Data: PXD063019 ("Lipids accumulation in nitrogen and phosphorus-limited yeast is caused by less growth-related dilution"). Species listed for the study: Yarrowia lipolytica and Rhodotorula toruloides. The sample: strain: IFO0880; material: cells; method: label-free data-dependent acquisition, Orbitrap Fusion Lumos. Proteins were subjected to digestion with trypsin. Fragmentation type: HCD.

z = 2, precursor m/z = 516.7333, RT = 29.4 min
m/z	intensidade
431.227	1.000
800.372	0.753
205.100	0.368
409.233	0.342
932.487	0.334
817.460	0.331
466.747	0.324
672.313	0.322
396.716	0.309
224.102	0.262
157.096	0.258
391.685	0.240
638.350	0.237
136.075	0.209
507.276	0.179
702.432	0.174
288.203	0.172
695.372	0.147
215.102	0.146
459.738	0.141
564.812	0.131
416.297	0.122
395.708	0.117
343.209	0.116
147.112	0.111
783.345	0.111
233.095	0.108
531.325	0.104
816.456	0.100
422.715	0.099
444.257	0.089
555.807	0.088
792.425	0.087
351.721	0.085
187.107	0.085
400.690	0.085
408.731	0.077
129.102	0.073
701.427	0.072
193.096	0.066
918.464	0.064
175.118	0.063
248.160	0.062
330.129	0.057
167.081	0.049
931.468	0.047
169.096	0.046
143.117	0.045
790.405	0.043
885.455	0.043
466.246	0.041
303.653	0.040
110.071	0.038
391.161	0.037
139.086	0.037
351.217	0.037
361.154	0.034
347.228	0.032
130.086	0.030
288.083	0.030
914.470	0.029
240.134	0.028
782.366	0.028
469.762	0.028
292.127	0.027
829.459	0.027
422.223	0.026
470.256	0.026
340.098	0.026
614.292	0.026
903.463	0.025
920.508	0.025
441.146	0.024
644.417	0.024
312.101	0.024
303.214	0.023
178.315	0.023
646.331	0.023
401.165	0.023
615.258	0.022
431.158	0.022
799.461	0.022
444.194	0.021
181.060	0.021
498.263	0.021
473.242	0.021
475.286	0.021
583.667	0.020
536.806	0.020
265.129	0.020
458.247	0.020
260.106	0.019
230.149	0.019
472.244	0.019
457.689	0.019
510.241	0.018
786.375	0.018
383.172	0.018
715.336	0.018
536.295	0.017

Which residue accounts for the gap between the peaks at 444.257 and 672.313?
They sit 228.056 apart, and that matches cysteine (C) with N-ethylmaleimide (residue mass 228.057).

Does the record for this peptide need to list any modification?
Yes, N-ethylmaleimide on C4.

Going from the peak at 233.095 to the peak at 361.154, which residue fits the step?
With a residue mass of 128.059, glutamine (Q) matches the gap of 128.059.

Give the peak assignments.
* 175.118 = y(1)
* 205.100 = a(2)
* 233.095 = b(2)
* 343.209 = y(3)
* 361.154 = b(3)
* 391.685 = y(6)-H2O²⁺
* 400.690 = y(6)²⁺
* 444.257 = y(4)
* 672.313 = y(5)
* 782.366 = y(6)-H2O
* 783.345 = y(6)-NH3
* 800.372 = y(6)

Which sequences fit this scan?
TMQC[+125.0477]TPAR, probability 0.98
Probably mixed in: VDDGLDIRK (2+), giving y(1) 147.112, b(2) 215.102, y(2) 303.214, b(3) 330.129, y(3) 416.297, y(4) 531.325, b(6) 615.258, y(6) 701.427, y(7) 816.456